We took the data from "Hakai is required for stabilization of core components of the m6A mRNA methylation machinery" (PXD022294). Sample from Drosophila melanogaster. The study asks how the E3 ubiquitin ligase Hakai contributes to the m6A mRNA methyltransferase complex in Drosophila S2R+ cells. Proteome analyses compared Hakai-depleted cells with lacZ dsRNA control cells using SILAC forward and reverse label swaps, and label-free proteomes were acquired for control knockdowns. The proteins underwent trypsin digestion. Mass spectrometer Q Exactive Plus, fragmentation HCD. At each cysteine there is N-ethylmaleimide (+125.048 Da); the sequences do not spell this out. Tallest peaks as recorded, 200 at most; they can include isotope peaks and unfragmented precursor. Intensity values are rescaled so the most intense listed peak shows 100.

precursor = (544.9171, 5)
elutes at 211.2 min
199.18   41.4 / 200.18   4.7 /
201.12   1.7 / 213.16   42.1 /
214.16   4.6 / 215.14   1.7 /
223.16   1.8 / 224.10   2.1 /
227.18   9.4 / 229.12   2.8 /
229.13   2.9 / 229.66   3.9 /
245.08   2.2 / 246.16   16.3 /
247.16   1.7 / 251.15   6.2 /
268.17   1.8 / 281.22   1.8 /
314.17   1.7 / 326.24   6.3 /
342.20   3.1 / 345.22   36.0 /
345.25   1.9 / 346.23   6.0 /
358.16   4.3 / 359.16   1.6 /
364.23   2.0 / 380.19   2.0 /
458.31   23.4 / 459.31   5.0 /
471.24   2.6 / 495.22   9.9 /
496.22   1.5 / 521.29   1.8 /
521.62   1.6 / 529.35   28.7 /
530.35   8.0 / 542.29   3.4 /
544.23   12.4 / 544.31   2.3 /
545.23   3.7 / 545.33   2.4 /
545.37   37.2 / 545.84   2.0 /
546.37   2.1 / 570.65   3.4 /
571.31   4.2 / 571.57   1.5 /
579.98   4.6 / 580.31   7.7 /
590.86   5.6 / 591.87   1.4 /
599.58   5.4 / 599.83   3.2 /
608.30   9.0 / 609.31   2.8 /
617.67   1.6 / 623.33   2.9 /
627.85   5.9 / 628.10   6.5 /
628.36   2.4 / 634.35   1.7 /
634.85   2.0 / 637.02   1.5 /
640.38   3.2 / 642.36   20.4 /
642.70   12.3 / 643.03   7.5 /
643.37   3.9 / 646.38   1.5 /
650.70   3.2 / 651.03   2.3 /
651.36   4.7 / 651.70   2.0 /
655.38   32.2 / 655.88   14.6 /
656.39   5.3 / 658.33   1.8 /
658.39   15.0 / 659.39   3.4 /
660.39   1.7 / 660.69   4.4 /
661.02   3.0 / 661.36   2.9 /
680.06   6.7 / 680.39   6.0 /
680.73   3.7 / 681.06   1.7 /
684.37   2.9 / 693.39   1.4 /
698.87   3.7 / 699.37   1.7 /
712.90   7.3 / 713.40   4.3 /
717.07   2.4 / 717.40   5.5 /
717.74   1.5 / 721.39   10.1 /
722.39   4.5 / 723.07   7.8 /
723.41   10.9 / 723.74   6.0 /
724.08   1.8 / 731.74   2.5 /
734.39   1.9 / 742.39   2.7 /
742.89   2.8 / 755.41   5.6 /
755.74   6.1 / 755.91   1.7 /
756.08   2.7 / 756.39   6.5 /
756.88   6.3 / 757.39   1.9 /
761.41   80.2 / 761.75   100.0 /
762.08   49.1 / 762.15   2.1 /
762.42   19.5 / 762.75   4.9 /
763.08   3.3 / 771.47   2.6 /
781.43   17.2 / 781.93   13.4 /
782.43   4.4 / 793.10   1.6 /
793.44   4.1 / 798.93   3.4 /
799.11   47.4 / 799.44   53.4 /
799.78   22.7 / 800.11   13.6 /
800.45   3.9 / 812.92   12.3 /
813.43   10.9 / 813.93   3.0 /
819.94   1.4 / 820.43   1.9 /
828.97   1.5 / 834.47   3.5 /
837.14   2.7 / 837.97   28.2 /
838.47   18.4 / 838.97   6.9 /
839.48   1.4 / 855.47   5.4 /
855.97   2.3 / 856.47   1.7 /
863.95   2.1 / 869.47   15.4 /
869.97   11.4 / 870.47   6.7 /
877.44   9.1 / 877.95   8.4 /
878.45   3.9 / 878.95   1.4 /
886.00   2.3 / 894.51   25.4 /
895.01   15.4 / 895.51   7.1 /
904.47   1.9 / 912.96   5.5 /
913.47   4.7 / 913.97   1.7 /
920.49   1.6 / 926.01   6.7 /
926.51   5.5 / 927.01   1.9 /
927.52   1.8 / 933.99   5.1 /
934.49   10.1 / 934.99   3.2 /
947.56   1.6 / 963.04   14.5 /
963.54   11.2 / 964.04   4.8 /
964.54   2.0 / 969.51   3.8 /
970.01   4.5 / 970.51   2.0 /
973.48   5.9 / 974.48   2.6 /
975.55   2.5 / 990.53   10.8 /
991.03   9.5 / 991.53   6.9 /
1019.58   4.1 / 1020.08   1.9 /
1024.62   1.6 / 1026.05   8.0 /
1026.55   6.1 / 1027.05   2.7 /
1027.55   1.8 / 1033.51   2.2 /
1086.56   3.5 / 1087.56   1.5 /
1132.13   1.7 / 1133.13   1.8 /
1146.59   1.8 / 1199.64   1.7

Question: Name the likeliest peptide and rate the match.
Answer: LVIIDEIHLLHDERGPVLEALVAR
Probability: 99%

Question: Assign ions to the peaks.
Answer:
246.16 y2
345.22 y3
458.31 y4
229.66 y4^2
529.35 y5
658.39 y6
771.47 y7
1024.62 y10
590.86 y11^2
655.38 y12^2
712.90 y13^2
781.43 y14^2
521.29 y14^3
837.97 y15^2
894.51 y16^2
963.04 y17^2
642.36 y17^3
1019.58 y18^2
680.06 y18^3
723.07 y19^3
761.41 y20^3
799.11 y21^3
213.16 b2
326.24 b3
926.01 b16^2
617.67 b16^3
975.55 b17^2
650.70 b17^3
1132.13 b20^2
229.13 y2-17
640.38 y6-18
646.38 y12-18^2
828.97 y15-18^2
886.00 y16-17^2
199.18 II-28 internal
201.12 ID-28 internal
223.16 IH-28 internal
227.18 II internal
229.12 ID internal
245.08 DE internal
251.15 IH internal
314.17 LEA internal
342.20 IID internal
358.16 IDE internal
364.23 IHL internal
380.19 EIH internal
471.24 IIDE internal
495.22 DEIH internal
200.18 II-28 internal 13C
214.16 b2 13C
247.16 y2 13C
346.23 y3 13C
359.16 IDE internal 13C
459.31 y4 13C
496.22 DEIH internal 13C
521.62 y14^3 13C
530.35 y5 13C
642.70 y17^3 13C
643.03 y17^3 13C2
643.37 y17^3 13C3
651.03 b17^3 13C
655.88 y12^2 13C
656.39 y12^2 13C2
659.39 y6 13C
660.39 y6 13C2
680.39 y18^3 13C
680.73 y18^3 13C2
681.06 y18^3 13C3
713.40 y13^2 13C
723.41 y19^3 13C
723.74 y19^3 13C2
724.08 y19^3 13C3
761.75 y20^3 13C
762.08 y20^3 13C2
762.42 y20^3 13C3
781.93 y14^2 13C
782.43 y14^2 13C2
799.44 y21^3 13C
799.78 y21^3 13C2
800.11 y21^3 13C3
838.47 y15^2 13C
838.97 y15^2 13C2
895.01 y16^2 13C
895.51 y16^2 13C2
926.51 b16^2 13C
927.01 b16^2 13C2
927.52 b16^2 13C3
963.54 y17^2 13C
964.04 y17^2 13C2
964.54 y17^2 13C3
1020.08 y18^2 13C

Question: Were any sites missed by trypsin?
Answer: 1; cleavage was missed after R14.